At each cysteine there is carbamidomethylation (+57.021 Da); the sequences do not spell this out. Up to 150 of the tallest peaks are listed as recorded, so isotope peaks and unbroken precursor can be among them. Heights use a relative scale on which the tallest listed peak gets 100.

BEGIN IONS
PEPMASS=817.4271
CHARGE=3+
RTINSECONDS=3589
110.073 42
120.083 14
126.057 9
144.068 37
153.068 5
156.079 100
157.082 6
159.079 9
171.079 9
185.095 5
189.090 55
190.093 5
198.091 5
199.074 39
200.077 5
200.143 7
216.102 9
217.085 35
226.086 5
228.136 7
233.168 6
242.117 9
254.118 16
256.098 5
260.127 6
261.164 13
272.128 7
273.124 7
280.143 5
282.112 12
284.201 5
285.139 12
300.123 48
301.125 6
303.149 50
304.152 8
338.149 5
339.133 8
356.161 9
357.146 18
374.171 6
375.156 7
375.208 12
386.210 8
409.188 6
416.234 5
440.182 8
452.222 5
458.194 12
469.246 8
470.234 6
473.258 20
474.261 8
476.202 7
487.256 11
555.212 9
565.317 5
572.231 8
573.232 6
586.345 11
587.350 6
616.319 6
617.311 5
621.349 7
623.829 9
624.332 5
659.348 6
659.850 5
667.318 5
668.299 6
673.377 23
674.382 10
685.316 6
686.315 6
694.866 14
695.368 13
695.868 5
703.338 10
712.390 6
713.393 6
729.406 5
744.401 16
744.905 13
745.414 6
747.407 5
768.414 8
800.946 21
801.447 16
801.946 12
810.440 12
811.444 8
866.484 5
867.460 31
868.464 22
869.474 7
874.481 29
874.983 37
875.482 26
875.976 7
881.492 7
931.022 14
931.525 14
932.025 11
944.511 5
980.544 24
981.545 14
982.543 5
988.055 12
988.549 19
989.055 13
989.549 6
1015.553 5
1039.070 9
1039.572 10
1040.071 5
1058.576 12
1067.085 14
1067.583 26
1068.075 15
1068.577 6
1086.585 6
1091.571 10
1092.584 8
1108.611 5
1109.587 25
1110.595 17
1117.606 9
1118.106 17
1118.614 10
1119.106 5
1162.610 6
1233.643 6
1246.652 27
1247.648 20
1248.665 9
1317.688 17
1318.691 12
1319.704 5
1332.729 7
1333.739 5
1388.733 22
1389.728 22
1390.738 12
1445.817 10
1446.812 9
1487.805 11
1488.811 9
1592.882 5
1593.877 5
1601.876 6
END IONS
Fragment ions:
156.079,y1
189.090,a2
303.149,y2
300.123,b3-H2O
110.073,imm(H)
199.074,b2-H2O
874.983,y16++ 13C
217.085,b2
867.460,y8
874.481,y16++
1246.652,y11
875.482,y16++ 13C2
1067.583,y20++ 13C
1109.587,y10
980.544,y9
673.377,y6
1389.728,y13 13C
868.464,y8 13C
1388.733,y13
800.946,y15++
473.258,y4
1247.648,y11 13C
988.549,y18++ 13C
357.146,b4-H2O
1317.688,y12
1118.106,y21++ 13C
1110.595,y10 13C
801.447,y15++ 13C
744.401,y14++
1068.075,y20++ 13C2
931.525,y17++ 13C
120.083,imm(F)
981.545,y9 13C
1067.085,y20++
694.866,y13++
931.022,y17++
261.164,int. LF
695.368,y13++ 13C
744.905,y14++ 13C
989.055,y18++ 13C2
375.208,int. NLF
1318.691,y12 13C
988.055,y18++
810.440,y7
458.194,b5-H2O
801.946,y15++ 13C2
1390.738,y13 13C2
285.139,y2-H2O
1058.576,y20-NH3++
1487.805,y14
586.345,y5
932.025,y17++ 13C2
703.338,b7
674.382,y6 13C
1118.614,y21++ 13C2
1091.571,y10-H2O
1488.811,y14 13C
623.829,y11++
1117.606,y21++
242.117,int. TTG-H2O
216.102,int. TN
159.079,int. TG
811.444,y7 13C
474.261,y4 13C
386.210,int. GTNL
304.152,y2 13C
1092.584,y10-H2O 13C
875.976,y16++ 13C3
476.202,b5
228.136,int. NL
869.474,y8 13C2
273.124,int. GTN
200.143,int. NL-CO
375.156,b4
409.188,int. AAHE
1068.577,y20++ 13C3
301.125,b3-H2O 13C
587.350,y5 13C
260.127,int. TTG
659.348,y12++
374.171,int. TGTN
157.082,y1 13C
233.168,int. LF-CO
989.549,y18++ 13C3
982.543,y9 13C2
624.332,y11++ 13C
695.868,y13++ 13C2
659.850,y12++ 13C
1319.704,y12 13C2
1108.611,y21-H2O++
1119.106,y21++ 13C3
200.077,b2-H2O 13C
338.149,int. AHE
280.143,int. AAH
284.201,int. LVA
416.234,y3
190.093,a2 13C
198.091,int. TN-H2O
Suggested sequence: DTTGTNLFLVAAHEIGHSLGLFH (firm)
Modifications: none
Formula: C111H168N30O33
Theoretical neutral mass: 2449.2390 Da
Backbone bonds with an ion: 21 of 22
Protein's organism: Homo sapiens
Measured neutral mass: 2449.259 Da
Residues whose order the peaks leave open: D1-T2

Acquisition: The sample is from Homo sapiens. Fragmentation | HCD.